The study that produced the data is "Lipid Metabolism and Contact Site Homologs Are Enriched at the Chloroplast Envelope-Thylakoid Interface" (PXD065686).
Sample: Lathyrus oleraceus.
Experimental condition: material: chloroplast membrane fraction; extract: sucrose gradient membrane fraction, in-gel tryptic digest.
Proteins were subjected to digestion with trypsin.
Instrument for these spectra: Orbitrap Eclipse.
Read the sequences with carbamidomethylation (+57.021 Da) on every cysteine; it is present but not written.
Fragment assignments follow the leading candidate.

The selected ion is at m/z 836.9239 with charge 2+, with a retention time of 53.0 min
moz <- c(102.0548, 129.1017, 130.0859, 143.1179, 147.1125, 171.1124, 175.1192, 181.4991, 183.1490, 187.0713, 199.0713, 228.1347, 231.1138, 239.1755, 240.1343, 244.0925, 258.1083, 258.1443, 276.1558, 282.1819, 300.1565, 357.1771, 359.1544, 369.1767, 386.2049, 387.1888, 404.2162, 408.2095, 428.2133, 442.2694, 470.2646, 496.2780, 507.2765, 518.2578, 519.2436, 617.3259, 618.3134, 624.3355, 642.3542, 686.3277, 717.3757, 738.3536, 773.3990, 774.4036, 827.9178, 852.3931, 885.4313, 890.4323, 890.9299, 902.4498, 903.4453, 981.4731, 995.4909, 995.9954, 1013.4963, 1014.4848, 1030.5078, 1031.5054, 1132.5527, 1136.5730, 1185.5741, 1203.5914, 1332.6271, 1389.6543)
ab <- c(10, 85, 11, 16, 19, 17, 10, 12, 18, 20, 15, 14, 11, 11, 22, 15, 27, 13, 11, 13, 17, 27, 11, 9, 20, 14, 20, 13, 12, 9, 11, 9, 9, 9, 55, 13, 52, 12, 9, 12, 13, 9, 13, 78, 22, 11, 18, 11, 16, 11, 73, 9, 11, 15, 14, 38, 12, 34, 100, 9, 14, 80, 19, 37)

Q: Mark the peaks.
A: [(147.11, "y1"), (276.16, "y2"), (404.22, "y3"), (519.24, "y4"), (618.31, "y5"), (717.38, "y6"), (774.40, "y7"), (903.45, "y8"), (1031.51, "y9"), (1132.55, "y10"), (1203.59, "y11"), (1332.63, "y12"), (1389.65, "y13"), (171.11, "b2"), (470.26, "b5"), (642.35, "b7"), (129.10, "y1-H2O"), (130.09, "y1-NH3"), (258.14, "y2-H2O"), (386.20, "y3-H2O"), (387.19, "y3-NH3"), (885.43, "y8-H2O"), (1013.50, "y9-H2O"), (1014.48, "y9-NH3"), (1185.57, "y11-H2O"), (686.33, "y13-H2O²⁺"), (624.34, "b7-H2O"), (143.12, "a2"), (442.27, "a5"), (827.92, "parent-H2O²⁺"), (187.07, "GE internal"), (228.13, "GLG internal"), (244.09, "DQ internal"), (258.11, "QE internal"), (300.16, "LGE internal"), (357.18, "GLGE internal"), (102.05, "imm. E")]

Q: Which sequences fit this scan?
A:
- LGLGEATQEGVVDQQ[Deamidated]K 98%

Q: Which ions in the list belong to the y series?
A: y1, y2, y3, y4, y5, y6, y7, y8, y9, y10, y11, y12 and y13.

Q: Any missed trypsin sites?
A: No missed cleavages.